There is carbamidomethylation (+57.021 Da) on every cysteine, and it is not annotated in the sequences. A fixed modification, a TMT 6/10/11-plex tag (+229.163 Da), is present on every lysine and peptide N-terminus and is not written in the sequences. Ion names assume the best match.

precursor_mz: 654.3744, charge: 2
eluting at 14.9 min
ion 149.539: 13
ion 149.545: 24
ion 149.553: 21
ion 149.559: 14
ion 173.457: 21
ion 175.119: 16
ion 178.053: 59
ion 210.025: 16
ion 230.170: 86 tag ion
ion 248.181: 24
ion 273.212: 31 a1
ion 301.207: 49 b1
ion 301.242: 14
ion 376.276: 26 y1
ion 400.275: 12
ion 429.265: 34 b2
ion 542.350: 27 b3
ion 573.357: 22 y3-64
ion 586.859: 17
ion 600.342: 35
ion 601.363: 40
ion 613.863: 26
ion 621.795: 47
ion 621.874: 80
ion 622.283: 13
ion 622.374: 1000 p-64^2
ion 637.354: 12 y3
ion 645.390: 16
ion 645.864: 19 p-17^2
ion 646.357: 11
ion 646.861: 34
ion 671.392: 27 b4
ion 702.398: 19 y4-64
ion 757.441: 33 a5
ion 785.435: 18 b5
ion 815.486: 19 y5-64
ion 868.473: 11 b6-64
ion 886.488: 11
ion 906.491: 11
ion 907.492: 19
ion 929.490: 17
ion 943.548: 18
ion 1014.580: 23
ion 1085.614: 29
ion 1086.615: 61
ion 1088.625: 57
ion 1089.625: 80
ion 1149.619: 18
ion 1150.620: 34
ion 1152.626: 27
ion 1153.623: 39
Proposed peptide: AQLENM[+15.9949]K - highly likely, 90%
Chemical formula: C50[13C]8H100N12[15N]2O17S; Calculated monoisotopic mass: 1306.7321 Da; Precursor mass error: +1.7 ppm; Source protein: Huntingtin-interacting protein 1 (HIP1, O00291); Residues: 389-395; Organism: Homo sapiens; Order not shown by the fragments: none

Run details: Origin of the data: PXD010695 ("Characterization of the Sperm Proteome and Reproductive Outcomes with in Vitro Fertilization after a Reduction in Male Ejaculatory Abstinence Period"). The biological source of the sample is Homo sapiens. The sample: material: sperm from semen; clinical group: normal. Cleaved with trypsin. For these measurements the instrument was Orbitrap Fusion and fragmentation was done by HCD.